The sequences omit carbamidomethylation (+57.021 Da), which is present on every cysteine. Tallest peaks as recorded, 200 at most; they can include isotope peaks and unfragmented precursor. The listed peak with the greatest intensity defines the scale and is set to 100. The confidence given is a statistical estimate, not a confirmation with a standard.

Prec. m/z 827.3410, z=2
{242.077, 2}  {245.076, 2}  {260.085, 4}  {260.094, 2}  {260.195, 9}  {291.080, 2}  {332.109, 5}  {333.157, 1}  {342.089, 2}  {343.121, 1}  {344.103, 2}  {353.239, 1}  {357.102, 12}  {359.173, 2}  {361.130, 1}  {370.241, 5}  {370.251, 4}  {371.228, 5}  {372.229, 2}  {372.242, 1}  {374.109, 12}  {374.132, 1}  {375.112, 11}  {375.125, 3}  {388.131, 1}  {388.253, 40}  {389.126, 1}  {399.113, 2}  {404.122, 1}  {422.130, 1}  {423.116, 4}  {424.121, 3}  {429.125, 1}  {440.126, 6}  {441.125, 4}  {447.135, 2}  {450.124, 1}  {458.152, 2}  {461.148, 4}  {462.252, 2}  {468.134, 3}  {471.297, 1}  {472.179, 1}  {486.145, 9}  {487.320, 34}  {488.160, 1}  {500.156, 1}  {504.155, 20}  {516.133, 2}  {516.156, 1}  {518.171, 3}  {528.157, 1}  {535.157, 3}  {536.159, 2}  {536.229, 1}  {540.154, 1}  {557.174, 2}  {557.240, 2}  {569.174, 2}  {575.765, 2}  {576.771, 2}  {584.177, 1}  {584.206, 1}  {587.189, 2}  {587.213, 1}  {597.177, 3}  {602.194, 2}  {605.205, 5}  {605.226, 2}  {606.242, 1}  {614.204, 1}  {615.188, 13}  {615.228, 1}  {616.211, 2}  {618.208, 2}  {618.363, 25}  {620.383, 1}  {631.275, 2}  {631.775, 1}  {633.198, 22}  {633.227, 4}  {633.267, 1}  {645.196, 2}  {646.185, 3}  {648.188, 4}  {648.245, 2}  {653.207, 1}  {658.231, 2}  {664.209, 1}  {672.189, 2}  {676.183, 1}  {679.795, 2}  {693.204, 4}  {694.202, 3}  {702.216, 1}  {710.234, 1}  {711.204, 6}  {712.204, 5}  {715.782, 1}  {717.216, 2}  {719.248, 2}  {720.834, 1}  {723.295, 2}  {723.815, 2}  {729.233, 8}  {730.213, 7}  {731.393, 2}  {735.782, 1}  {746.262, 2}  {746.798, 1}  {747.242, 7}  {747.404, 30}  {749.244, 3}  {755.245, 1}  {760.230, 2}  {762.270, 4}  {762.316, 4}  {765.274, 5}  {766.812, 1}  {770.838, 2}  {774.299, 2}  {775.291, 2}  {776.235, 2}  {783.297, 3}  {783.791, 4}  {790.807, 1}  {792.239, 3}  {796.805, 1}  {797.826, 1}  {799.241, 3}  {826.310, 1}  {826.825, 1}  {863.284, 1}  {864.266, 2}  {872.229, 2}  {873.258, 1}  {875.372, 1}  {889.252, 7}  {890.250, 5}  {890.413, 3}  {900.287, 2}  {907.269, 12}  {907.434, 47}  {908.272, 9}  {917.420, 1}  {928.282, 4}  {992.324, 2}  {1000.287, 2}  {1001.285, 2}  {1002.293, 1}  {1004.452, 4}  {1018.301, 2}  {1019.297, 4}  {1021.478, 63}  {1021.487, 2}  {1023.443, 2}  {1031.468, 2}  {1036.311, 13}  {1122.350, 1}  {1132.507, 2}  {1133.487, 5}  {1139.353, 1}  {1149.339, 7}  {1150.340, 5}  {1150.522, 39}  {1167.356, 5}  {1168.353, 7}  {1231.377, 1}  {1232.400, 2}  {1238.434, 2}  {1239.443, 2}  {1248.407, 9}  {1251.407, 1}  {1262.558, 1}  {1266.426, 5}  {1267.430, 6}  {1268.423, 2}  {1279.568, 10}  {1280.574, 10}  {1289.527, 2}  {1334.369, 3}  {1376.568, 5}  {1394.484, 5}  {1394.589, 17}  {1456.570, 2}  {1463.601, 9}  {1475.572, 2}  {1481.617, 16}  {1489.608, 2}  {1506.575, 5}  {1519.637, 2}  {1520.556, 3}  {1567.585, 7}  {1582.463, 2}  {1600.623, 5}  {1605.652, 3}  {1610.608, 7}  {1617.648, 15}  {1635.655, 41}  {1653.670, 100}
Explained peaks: 1653.670 [prec] | 1021.478 [y8] | 907.434 [y7] | 388.253 [y3] | 1150.522 [y9] | 487.320 [y4] | 747.404 [y6] | 618.363 [y5] | 633.198 [b6] | 504.155 [b5] | 1394.589 [y11] | 1481.617 [y12] | 615.188 [b6-H2O] | 1036.311 [b9] | 907.269 [b8] | 357.102 [b4-H2O] | 1279.568 [y10] | 1280.574 [y10 iso1] | 1463.601 [y12-H2O] | 260.195 [y2] | 486.145 [b5-H2O] | 1248.407 [b11-H2O] | 908.272 [b8 iso1] | 729.233 [b7-H2O] | 1149.339 [b10-H2O] | 1168.353 [b10 iso1] | 889.252 [b8-H2O] | 730.213 [b7-NH3] | 747.242 [b7] | 1267.430 [b11 iso1] | 1150.340 [b10-H2O iso1] | 1167.356 [b10] | 1376.568 [y11-H2O] | 890.250 [b8-H2O iso1] | 1394.484 [b12] | 332.109 [SDE internal] | 370.241 [y3-H2O] | 1266.426 [b11] | 605.205 [a6] | 371.228 [y3-NH3] | 1133.487 [y9-NH3] | 461.148 [SDEE internal] | 1019.297 [b9-NH3] | 260.085 [b3] | 1004.452 [y8-NH3] | 890.413 [y7-NH3] | 372.229 [y3-NH3 iso1] | 245.076 [DE internal] | 1238.434 [a11] | 1018.301 [b9-H2O] | 575.765 [y9++] | 1268.423 [b11 iso2] | 242.077 [b3-H2O] | 1132.507 [y9-H2O] | 1239.443 [a11 iso1] | 359.173 [MVQ internal] | 631.275 [y10-H2O++] | 719.248 [a7] | 488.160 [DEEN internal] | 631.775 [y10-H2O++ iso1] | 389.126 [GSDE internal] | 404.122 [ENC internal] | 1139.353 [a10]
Candidate: DGSDEENCEMVQLK
ID confidence: 99%
Formula: C64H104N18O29S2
Monoisotopic mass: 1652.6658 Da
Precursor mass error: +1.0 ppm
Backbone bonds with an ion: 11 of 13
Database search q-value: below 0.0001
Precursor neutral mass: 1652.667 Da
Residues the ladder does not order: D1-G2, L13-K14

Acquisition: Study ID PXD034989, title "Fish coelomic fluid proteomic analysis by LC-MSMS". The proteins had been digested by trypsin. Measurements were performed with timsTOF Pro as the instrument.